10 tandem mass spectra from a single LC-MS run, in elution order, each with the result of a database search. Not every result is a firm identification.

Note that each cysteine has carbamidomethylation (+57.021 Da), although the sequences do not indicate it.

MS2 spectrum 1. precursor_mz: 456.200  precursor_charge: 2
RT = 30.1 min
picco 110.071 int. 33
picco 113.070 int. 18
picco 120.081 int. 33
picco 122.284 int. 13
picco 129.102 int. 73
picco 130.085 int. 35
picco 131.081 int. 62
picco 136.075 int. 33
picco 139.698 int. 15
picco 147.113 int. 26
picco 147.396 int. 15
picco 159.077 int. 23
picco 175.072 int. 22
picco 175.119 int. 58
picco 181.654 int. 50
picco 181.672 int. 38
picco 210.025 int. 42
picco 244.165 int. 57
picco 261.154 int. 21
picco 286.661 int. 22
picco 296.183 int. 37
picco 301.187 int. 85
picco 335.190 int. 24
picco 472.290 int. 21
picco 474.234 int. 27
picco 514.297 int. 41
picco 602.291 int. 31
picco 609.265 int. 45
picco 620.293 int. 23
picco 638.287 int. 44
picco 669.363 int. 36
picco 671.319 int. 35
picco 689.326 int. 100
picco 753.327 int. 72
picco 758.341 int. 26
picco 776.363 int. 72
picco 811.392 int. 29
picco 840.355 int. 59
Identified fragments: {"147.113": "y(1)", "244.165": "y(2)", "301.187": "y(3)", "753.327": "y(6)", "840.355": "y(7)", "159.077": "b(2)", "129.102": "y(1)-H2O", "130.085": "y(1)-NH3", "474.234": "y(4)-NH3", "689.326": "y(6)-CH4SO", "131.081": "a(2)"}
Match: ASDM[Oxidation]W[Trp->Kynurenin]GPK, highly likely, 90%

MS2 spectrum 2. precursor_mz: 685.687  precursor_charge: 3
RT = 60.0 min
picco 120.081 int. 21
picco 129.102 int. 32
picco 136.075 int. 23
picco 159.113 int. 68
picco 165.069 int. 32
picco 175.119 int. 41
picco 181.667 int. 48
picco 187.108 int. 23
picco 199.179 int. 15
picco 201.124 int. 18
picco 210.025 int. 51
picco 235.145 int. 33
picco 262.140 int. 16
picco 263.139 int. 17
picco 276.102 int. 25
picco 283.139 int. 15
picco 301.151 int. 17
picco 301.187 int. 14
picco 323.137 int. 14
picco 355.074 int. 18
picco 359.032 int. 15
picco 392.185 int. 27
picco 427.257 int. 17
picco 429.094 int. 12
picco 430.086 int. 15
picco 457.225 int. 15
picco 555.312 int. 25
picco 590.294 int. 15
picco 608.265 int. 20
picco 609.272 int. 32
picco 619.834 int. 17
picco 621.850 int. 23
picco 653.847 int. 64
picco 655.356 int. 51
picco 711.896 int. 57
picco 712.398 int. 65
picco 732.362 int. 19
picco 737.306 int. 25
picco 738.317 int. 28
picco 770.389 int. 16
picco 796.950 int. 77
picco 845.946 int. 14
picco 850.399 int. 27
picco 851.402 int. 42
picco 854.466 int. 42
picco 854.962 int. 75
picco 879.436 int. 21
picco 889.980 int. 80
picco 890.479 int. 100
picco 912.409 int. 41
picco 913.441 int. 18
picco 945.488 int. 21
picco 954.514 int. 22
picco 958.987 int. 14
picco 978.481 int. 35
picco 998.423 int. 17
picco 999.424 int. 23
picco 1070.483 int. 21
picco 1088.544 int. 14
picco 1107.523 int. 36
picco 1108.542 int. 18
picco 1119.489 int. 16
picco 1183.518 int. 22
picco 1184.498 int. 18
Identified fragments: {"175.119": "y(1)", "427.257": "y(8)²⁺", "555.312": "y(11)²⁺", "619.834": "y(12)²⁺", "655.356": "y(13)²⁺", "711.896": "y(14)²⁺", "796.950": "y(16)²⁺", "854.466": "y(17)²⁺", "889.980": "y(18)²⁺", "276.102": "b(2)", "845.946": "y(17)-NH3²⁺", "945.488": "y(19)-NH3²⁺", "283.139": "b(3)-CH4SO", "712.398": "y(14)²⁺ 13C", "854.962": "y(17)²⁺ 13C", "890.479": "y(18)²⁺ 13C"}
Match: M[Oxidation]QADGLIAENAAPAGTPVRR via the M+1 peak, highly likely, 90%

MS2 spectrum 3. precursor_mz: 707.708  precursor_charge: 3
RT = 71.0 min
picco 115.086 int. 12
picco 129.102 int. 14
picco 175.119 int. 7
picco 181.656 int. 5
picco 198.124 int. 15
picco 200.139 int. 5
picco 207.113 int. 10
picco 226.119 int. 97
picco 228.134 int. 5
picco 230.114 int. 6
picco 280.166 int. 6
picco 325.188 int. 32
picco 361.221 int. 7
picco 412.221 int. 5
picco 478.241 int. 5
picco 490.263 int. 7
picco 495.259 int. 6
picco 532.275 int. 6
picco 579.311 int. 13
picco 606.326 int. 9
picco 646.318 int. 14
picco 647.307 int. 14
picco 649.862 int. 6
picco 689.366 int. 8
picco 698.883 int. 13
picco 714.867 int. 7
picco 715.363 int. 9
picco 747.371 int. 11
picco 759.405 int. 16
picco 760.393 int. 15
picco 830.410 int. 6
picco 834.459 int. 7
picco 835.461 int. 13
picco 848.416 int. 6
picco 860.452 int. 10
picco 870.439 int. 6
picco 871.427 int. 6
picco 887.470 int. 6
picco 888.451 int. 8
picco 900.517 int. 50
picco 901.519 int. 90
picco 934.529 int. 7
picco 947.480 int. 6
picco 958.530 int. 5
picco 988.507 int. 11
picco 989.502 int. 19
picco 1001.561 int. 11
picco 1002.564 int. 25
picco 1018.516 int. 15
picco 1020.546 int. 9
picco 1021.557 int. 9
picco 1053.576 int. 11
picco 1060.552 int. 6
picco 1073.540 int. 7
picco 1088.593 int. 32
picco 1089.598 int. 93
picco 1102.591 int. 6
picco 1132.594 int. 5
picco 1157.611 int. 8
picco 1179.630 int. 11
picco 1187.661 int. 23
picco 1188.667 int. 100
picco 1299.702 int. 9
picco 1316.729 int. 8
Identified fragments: {"532.275": "y(5)", "646.318": "y(6)", "759.405": "y(7)", "887.470": "y(8)", "988.507": "y(9)", "848.416": "b(8)", "947.480": "b(9)", "1018.516": "b(10)", "129.102": "y(1)-H2O", "870.439": "y(8)-NH3", "830.410": "b(8)-H2O", "871.427": "b(17)-H2O²⁺", "989.502": "y(9) 13C"}
Match: GYKPVDTSVAITQINGDNVK via the M+2 peak, highly likely, 85%

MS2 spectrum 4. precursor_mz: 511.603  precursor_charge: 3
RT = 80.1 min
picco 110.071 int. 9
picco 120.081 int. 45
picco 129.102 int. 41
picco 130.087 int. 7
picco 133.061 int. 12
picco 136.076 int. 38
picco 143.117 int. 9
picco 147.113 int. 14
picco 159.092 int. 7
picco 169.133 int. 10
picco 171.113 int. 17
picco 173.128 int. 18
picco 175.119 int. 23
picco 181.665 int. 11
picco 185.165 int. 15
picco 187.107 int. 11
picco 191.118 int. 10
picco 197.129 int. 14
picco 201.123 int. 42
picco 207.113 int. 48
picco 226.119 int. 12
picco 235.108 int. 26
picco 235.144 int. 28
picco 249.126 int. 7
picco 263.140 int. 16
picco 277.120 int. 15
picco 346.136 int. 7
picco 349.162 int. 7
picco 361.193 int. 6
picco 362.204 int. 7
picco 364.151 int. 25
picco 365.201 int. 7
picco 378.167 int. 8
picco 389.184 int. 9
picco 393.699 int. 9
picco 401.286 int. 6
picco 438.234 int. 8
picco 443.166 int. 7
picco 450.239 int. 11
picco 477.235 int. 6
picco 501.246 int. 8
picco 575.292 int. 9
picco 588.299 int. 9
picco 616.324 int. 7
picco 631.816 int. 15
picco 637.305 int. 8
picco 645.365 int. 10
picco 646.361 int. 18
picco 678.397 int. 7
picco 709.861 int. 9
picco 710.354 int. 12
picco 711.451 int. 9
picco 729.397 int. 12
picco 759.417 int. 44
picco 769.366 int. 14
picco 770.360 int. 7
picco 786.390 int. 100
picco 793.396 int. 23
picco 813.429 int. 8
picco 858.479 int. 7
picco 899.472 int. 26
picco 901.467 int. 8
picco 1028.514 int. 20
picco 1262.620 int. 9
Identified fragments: {"147.113": "y(1)", "438.234": "y(3)", "575.292": "y(4)", "786.390": "y(6)", "393.699": "y(6)²⁺", "899.472": "y(7)", "450.239": "y(7)²⁺", "1028.514": "y(8)", "588.299": "y(9)²⁺", "1262.620": "y(10)", "631.816": "y(10)²⁺", "709.861": "y(12)²⁺", "171.113": "b(2)", "129.102": "y(1)-H2O", "130.087": "y(1)-NH3", "769.366": "y(6)-NH3", "143.117": "a(2)", "349.162": "internal PNH", "364.151": "internal SFE", "477.235": "internal SFEL", "110.071": "immonium H", "120.081": "immonium F", "136.076": "immonium Y"}
Match: IGVSFELPNHYQK via the M+1 peak, almost certain, 99%

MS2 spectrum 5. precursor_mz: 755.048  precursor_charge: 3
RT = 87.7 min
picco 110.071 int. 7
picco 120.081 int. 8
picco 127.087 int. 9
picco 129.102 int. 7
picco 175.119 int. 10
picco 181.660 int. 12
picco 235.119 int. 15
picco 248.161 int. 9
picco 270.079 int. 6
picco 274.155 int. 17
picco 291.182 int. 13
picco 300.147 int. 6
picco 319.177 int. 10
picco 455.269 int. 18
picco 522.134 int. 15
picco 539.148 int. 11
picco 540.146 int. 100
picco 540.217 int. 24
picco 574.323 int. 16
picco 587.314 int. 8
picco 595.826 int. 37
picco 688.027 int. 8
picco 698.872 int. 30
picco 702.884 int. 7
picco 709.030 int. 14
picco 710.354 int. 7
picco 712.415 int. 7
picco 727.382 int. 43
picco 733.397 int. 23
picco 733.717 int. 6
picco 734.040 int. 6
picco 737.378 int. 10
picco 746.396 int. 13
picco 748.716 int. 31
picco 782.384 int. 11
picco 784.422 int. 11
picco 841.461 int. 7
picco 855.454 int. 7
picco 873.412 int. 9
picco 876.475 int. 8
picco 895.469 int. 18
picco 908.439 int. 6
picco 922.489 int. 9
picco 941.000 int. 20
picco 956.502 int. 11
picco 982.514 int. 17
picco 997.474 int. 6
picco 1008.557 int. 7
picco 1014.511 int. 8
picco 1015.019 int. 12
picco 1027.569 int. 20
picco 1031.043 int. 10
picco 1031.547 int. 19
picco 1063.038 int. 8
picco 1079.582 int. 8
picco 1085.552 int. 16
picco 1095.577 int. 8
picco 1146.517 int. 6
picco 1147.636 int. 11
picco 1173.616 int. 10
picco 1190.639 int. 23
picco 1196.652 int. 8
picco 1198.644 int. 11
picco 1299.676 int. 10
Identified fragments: {"175.119": "y(1)", "702.884": "y(13)²⁺", "784.422": "y(14)²⁺", "876.475": "y(16)²⁺", "941.000": "y(17)²⁺", "1014.511": "y(18)²⁺", "1063.038": "y(19)²⁺", "709.030": "y(19)³⁺", "235.119": "b(2)", "982.514": "y(18)-CH4SO²⁺", "1031.043": "y(19)-CH4SO²⁺", "908.439": "b(16)-NH3²⁺", "748.716": "parent-H2O³⁺", "110.071": "immonium H", "1015.019": "y(18)²⁺ 13C", "1031.547": "y(19)-CH4SO²⁺ 13C"}
Match: HPM[Oxidation]EALYGYSVVAELRPGTR via the M+1 peak, highly likely, 90%

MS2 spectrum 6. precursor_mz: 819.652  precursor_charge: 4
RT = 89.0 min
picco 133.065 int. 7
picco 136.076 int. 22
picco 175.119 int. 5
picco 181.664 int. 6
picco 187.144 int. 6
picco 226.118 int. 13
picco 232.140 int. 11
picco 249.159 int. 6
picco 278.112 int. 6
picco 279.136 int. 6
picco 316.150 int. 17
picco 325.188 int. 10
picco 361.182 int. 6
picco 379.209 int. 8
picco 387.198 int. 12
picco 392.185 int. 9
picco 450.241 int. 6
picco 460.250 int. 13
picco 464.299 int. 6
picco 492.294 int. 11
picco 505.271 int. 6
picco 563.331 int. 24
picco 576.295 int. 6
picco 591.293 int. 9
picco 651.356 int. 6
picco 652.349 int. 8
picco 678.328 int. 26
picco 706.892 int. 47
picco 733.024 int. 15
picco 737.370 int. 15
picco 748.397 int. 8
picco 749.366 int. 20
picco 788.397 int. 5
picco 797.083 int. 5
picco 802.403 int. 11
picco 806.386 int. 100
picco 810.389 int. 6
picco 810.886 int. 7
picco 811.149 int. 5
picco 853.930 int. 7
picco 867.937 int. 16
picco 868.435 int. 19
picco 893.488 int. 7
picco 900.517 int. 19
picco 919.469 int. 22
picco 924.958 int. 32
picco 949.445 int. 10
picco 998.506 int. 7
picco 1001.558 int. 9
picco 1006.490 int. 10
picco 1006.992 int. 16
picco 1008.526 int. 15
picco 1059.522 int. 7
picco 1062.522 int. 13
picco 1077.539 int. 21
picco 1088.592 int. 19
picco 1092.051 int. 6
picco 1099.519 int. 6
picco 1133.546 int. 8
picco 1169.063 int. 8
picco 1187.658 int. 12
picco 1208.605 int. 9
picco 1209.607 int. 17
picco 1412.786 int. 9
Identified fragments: {"175.119": "y(1)", "232.140": "y(2)", "361.182": "y(3)", "460.250": "y(4)", "591.293": "y(5)", "678.328": "y(6)", "749.366": "y(7)", "806.386": "y(8)", "919.469": "y(9)", "1077.539": "y(11)", "379.209": "b(4)", "492.294": "b(5)", "563.331": "b(6)", "867.937": "b(17)²⁺", "924.958": "b(18)²⁺", "1006.490": "b(19)²⁺", "733.024": "b(21)³⁺", "1059.522": "y(11)-H2O", "1169.063": "b(23)-H2O²⁺", "464.299": "a(5)", "226.118": "internal APG", "278.112": "internal NY", "136.076": "immonium Y", "868.435": "b(17)²⁺ 13C", "1006.992": "b(19)²⁺ 13C"}
Match: LGAHLAPGTTVM[Oxidation]HEGFVNYNAGTLGASMVEGR via the M+2 peak, highly likely, 95%

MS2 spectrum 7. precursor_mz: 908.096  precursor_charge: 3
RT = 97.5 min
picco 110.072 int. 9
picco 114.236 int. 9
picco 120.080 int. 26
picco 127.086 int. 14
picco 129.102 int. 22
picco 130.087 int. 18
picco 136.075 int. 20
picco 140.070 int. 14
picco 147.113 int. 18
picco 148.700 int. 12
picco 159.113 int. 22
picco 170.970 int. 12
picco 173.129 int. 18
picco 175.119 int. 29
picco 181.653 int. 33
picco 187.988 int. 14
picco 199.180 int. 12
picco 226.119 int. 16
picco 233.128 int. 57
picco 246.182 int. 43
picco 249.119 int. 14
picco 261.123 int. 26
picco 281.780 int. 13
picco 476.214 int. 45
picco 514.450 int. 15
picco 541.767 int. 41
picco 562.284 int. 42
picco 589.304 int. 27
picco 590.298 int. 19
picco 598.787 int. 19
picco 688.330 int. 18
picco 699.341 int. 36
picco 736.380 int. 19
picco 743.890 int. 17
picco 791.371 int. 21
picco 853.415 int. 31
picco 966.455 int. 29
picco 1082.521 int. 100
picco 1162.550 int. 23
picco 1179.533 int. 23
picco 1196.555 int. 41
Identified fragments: {"147.113": "y(1)", "246.182": "y(2)", "562.284": "y(6)", "699.341": "y(7)", "1082.521": "y(11)", "541.767": "y(11)²⁺", "1196.555": "y(12)", "598.787": "y(12)²⁺", "261.123": "b(2)", "476.214": "b(4)", "589.304": "b(5)", "966.455": "b(8)", "129.102": "y(1)-H2O", "130.087": "y(1)-NH3", "1179.533": "y(12)-NH3", "233.128": "a(2)", "110.072": "immonium H", "120.080": "immonium F", "136.075": "immonium Y"}
Match: PYSQIFTEFEGNLNPSQAHGSGDVK, highly likely, 90%

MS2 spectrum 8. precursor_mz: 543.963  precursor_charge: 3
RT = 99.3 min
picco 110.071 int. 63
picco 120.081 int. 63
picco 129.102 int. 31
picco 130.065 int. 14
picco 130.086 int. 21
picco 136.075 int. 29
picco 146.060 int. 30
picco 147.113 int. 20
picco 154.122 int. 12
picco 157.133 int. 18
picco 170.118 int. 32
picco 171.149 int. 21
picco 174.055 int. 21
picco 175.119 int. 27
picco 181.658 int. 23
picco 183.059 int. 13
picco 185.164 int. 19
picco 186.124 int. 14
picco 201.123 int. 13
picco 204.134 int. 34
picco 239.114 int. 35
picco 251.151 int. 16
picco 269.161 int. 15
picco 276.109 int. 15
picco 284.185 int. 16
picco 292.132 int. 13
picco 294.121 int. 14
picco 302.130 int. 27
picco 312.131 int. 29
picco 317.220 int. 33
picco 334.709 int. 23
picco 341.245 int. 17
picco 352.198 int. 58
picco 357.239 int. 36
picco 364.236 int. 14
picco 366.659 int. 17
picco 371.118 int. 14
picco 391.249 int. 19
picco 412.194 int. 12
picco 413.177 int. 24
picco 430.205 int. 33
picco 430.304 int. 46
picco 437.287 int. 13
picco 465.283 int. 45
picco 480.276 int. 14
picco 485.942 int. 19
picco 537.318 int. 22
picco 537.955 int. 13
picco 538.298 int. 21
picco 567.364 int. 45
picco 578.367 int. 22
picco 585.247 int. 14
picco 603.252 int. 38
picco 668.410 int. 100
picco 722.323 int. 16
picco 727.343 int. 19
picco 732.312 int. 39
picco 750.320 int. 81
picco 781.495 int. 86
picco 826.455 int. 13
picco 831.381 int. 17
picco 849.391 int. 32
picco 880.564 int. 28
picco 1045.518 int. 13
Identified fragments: {"147.113": "y(1)", "204.134": "y(2)", "317.220": "y(3)", "430.304": "y(4)", "567.364": "y(5)", "284.185": "y(5)²⁺", "668.410": "y(6)", "334.709": "y(6)²⁺", "781.495": "y(7)", "391.249": "y(7)²⁺", "880.564": "y(8)", "485.942": "y(12)³⁺", "312.131": "b(3)", "413.177": "b(4)", "603.252": "b(5)", "302.130": "b(5)²⁺", "750.320": "b(6)", "849.391": "b(7)", "129.102": "y(1)-H2O", "130.086": "y(1)-NH3", "186.124": "y(2)-H2O", "294.121": "b(3)-H2O", "585.247": "b(5)-H2O", "732.312": "b(6)-H2O", "366.659": "b(6)-H2O²⁺", "831.381": "b(7)-H2O", "1045.518": "b(9)-H2O", "722.323": "a(6)", "537.955": "parent-H2O³⁺", "239.114": "internal HT", "251.151": "internal HL", "292.132": "internal TW[Trp->Kynurenin]", "352.198": "internal LTH", "364.236": "internal HLL", "465.283": "internal LTHL", "110.071": "immonium H", "120.081": "immonium F"}
Match: SSHTW[Trp->Kynurenin]FVLTHLLGK, highly likely, 90%

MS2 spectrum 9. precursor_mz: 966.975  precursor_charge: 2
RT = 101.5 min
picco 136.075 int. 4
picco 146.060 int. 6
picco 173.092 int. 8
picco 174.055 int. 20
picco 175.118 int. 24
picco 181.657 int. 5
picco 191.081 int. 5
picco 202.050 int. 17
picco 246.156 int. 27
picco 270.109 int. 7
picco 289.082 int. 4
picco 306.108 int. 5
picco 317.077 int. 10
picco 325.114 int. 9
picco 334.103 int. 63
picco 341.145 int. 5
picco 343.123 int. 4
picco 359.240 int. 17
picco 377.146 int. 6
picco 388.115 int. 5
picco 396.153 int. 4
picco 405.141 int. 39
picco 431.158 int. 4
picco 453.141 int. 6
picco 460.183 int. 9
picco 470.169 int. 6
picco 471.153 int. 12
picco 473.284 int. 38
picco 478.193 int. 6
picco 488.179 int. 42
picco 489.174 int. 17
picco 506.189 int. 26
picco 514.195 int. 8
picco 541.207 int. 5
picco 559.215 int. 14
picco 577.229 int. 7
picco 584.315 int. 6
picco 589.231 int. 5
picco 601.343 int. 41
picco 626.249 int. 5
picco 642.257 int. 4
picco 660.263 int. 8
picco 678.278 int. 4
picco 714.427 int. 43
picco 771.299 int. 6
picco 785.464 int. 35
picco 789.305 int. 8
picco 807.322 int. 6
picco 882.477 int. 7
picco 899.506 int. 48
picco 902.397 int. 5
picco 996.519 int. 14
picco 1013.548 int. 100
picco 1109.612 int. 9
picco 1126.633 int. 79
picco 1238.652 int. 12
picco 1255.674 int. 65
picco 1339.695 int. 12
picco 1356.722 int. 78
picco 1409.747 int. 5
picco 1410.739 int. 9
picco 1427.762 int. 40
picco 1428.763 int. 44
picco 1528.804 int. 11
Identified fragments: {"175.118": "y(1)", "246.156": "y(2)", "359.240": "y(3)", "473.284": "y(4)", "601.343": "y(5)", "714.427": "y(6)", "785.464": "y(7)", "899.506": "y(8)", "1013.548": "y(9)", "1126.633": "y(10)", "1255.674": "y(11)", "1356.722": "y(12)", "1427.762": "y(13)", "1528.804": "y(14)", "334.103": "b(2)", "405.141": "b(3)", "506.189": "b(4)", "577.229": "b(5)", "678.278": "b(6)", "807.322": "b(7)", "584.315": "y(5)-NH3", "882.477": "y(8)-NH3", "996.519": "y(9)-NH3", "1109.612": "y(10)-NH3", "1238.652": "y(11)-NH3", "1339.695": "y(12)-NH3", "1409.747": "y(13)-H2O", "1410.739": "y(13)-NH3", "488.179": "b(4)-H2O", "559.215": "b(5)-H2O", "660.263": "b(6)-H2O", "789.305": "b(7)-H2O", "902.397": "b(8)-H2O", "191.081": "a(1)", "306.108": "a(2)", "377.146": "a(3)", "478.193": "a(4)", "173.092": "internal AT", "1428.763": "y(13) 13C"}
Match: W[Dioxidation]DATATELNNALQNLAR, highly likely, 90%

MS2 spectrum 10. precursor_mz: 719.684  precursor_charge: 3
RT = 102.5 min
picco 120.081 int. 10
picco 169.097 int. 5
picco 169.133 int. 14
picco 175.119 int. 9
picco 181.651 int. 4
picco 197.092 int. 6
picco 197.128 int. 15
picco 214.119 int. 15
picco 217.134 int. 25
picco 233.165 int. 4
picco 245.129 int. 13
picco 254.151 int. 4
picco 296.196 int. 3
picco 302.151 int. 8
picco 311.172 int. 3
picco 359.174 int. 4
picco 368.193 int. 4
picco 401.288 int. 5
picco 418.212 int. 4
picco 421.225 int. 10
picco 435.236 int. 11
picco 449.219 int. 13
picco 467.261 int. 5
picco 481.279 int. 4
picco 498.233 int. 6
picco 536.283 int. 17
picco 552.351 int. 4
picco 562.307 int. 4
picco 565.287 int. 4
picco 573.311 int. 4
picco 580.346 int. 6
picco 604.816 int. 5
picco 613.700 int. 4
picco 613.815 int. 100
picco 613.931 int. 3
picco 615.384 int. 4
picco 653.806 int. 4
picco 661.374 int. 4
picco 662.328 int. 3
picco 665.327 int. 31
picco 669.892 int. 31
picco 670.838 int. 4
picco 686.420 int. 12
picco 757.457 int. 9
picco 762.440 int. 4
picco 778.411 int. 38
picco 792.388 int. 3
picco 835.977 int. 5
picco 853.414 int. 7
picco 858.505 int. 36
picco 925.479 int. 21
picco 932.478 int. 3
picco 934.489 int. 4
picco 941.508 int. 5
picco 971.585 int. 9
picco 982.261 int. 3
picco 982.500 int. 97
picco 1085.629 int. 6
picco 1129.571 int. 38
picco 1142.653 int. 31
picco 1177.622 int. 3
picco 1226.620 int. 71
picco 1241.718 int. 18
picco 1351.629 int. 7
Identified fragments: {"175.119": "y(1)", "941.508": "y(9)", "498.233": "b(4)-H2O"}
Match: WETVMAADPVDPAELADVAR via the M+1 peak, less likely, 30%

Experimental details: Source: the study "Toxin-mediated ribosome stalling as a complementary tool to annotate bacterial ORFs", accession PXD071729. Sample: Mycobacterium tuberculosis H37Rv. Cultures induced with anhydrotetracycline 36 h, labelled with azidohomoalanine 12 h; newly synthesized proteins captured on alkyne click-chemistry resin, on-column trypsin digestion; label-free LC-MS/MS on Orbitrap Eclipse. Cleaved with trypsin. The spectra were recorded on Orbitrap Eclipse.